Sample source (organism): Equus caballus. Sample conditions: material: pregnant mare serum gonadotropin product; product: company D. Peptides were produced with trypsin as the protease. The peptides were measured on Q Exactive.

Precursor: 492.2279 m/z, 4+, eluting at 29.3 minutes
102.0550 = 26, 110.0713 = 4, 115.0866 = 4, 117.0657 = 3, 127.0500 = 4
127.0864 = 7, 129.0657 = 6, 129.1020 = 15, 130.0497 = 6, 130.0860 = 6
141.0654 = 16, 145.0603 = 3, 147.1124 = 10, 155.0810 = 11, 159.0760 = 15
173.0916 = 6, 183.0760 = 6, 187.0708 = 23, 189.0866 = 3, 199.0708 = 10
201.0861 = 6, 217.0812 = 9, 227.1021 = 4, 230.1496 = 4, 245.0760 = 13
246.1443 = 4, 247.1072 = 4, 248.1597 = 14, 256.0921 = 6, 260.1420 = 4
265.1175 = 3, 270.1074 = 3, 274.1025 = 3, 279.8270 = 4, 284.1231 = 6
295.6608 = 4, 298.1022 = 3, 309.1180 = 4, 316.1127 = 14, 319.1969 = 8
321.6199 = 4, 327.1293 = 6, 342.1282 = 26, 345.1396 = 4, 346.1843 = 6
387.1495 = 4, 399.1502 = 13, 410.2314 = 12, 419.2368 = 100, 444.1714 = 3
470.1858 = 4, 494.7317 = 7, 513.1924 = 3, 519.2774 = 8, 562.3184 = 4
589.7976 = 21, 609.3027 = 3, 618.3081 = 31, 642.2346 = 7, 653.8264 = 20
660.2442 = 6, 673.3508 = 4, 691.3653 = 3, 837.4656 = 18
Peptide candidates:
#1 ADEAGSEAGPEDPRGAHATK (confidence 0.99)
Modifications: none
Molecular formula: C79H124N26O33
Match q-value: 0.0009
Organism: Equus caballus
Observed mass: 1964.882 Da
Termini: one end was not made by the enzyme
Ion assignments:
y(1): 147.1124
y(2): 248.1597
y(3): 319.1969
y(8): 837.4656
y(8)^2+: 419.2368
y(8)^3+: 279.8270
y(11)^2+: 589.7976
y(12)^2+: 618.3081
y(13)^2+: 653.8264
b(2): 187.0708
b(3): 316.1127
b(4): 387.1495
b(5): 444.1714
b(7): 660.2442
y(1)-H2O: 129.1020
y(1)-NH3: 130.0860
y(2)-H2O: 230.1496
y(8)-H2O^2+: 410.2314
y(12)-H2O^2+: 609.3027
b(3)-H2O: 298.1022
b(6)-H2O: 513.1924
b(7)-H2O: 642.2346
a(2): 159.0760
int(GS-CO): 117.0657
int(GS-H2O): 127.0500
int(GP-CO): 127.0864
int(AG): 129.0657
int(GS): 145.0603
int(GP): 155.0810
int(AT): 173.0916
int(EA-H2O): 183.0760
int(SE-CO): 189.0866
int(SE-H2O): 199.0708
int(EA): 201.0861
int(SE): 217.0812
int(PE): 227.1021
int(DE): 245.0760
int(GSE-H2O): 256.0921
int(GSE): 274.1025
int(GPE): 284.1231
int(PED): 342.1282
int(EAGS): 345.1396
int(GPED): 399.1502
int(PRGAH): 519.2774
immonium E: 102.0550
immonium H: 110.0713